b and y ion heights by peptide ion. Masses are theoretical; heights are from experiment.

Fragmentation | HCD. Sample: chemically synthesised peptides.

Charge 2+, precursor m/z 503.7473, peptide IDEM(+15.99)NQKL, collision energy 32
132.102|9 (y1)
229.118|36 (b2)
260.197|21 (y2)
358.161|6 (b3)
388.255|6 (y3)
502.298|14 (y4)
505.196|4 (b4)
649.334|16 (y5)
747.298|3 (b6)
778.376|37 (y6)
875.393|11 (b7)
893.403|100 (y7)

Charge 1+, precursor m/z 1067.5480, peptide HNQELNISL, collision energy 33
252.109|91 (b2)
380.168|49 (b3)
509.210|86 (b4)
622.294|57 (b5)
736.337|100 (b6)
849.421|43 (b7)
936.453|12 (b8)

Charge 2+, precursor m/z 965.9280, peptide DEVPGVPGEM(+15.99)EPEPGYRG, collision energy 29
232.140|2 (y2)
245.077|33 (b2)
344.145|12 (b3)
498.219|14 (b5)
549.278|22 (y5)
597.288|13 (b6)
667.788|100 (y12²⁺)
678.321|1 (y6)
717.322|5 (y13²⁺)
775.373|17 (y7)
794.359|68 (y15²⁺)
843.893|3 (y16²⁺)
904.416|4 (y8)
1051.451|2 (y9)
1180.494|1 (y10)
1237.515|3 (y11)
1334.568|47 (y12)
1587.711|2 (y15)

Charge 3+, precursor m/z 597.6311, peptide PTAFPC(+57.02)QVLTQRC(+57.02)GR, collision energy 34
175.119|13 (y1)
199.108|11 (b2)
232.140|1 (y2)
270.145|14 (b3)
392.171|2 (y3)
417.213|3 (b4)
445.735|2 (y7²⁺)
495.269|4 (y8²⁺)
548.272|1 (y4)
559.298|4 (y9²⁺)
639.314|11 (y10²⁺)
676.331|2 (y5)
687.840|100 (y11²⁺)
700.361|1 (b12²⁺)
761.374|30 (y12²⁺)
777.378|1 (y6)
796.893|50 (y13²⁺)
847.417|51 (y14²⁺)

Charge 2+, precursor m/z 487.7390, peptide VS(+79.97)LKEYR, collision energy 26
175.119|9 (y1)
267.074|5 (b2)
298.164|18 (y4²⁺)
338.182|100 (y2)
354.706|21 (y5²⁺)
438.205|15 (y6²⁺)
467.225|68 (y3)
595.320|51 (y4)
637.296|2 (b5)
708.404|14 (y5)

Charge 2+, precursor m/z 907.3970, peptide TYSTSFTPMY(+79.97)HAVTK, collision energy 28
147.113|4 (y1)
248.160|15 (y2)
265.118|23 (b2)
347.229|4 (y3)
352.150|8 (b3)
418.266|5 (y4)
513.728|11 (y8²⁺)
540.230|2 (b5)
555.325|8 (y5)
564.251|9 (y9²⁺)
637.786|2 (y10²⁺)
681.302|7 (y11²⁺)
687.298|2 (b6)
731.825|7 (y12²⁺)
775.341|12 (y13²⁺)
788.346|4 (b7)
798.355|6 (y6)
856.873|1 (y14²⁺)
929.395|3 (y7)
1026.448|100 (y8)
1127.495|42 (y9)
1274.564|18 (y10)
1361.596|18 (y11)
1462.644|5 (y12)
1549.676|8 (y13)
1566.633|3 (b13)

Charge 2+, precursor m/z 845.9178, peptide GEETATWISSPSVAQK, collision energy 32
147.113|11 (y1)
187.071|47 (b2)
275.171|18 (y2)
316.114|20 (b3)
346.208|45 (y3)
417.162|18 (b4)
445.277|9 (y4)
488.199|10 (b5)
532.309|3 (y5)
589.246|11 (b6)
629.362|81 (y6)
716.394|37 (y7)
803.426|100 (y8)
916.510|76 (y9)
1102.589|46 (y10)
1203.637|42 (y11)
1274.674|9 (y12)
1375.722|5 (y13)

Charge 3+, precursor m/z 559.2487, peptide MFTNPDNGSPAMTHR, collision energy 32
175.119|13 (y1)
272.637|1 (y4²⁺)
279.116|22 (b2)
308.155|1 (y5²⁺)
312.178|7 (y2)
356.682|37 (y6²⁺)
380.164|6 (b3)
400.198|2 (y7²⁺)
413.226|15 (y3)
485.730|6 (y9²⁺)
494.207|6 (b4)
543.243|4 (y10²⁺)
544.266|22 (y4)
591.770|57 (y11²⁺)
615.303|19 (y5)
648.791|5 (y12²⁺)
699.315|3 (y13²⁺)
706.286|2 (b6)
712.356|100 (y6)
772.849|3 (y14²⁺)
799.388|9 (y7)
856.409|14 (y8)
877.351|2 (b8)
970.452|15 (y9)
1085.479|7 (y10)
1182.532|11 (y11)